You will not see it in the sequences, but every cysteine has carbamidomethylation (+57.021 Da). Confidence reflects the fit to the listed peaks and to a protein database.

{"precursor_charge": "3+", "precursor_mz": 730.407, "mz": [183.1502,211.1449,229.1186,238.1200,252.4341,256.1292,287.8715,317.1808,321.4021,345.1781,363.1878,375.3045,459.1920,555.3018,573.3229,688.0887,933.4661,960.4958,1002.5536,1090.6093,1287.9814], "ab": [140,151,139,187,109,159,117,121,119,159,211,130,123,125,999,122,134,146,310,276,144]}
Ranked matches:
- LSSGLFQEVIITNTIPLSEK - tentative
Measured neutral mass: 2188.199 Da
Annotation: 183.1502 internal IP-28; 211.1449 internal IP; 229.1186 internal EV; 317.1808 a4; 345.1781 b4; 363.1878 y3; 573.3229 y5; 1002.5536 y9

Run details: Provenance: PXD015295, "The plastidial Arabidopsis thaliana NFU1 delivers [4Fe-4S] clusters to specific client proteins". Sample source (organism): Arabidopsis thaliana. Conditions of this sample: material: seedlings; time: 14 days; extract: anti-GFP co-immunoprecipitate. The protease here was trypsin. What were the spectra measured on? Q Exactive. The software merged each recognised isotope cluster into one peak at charge 1.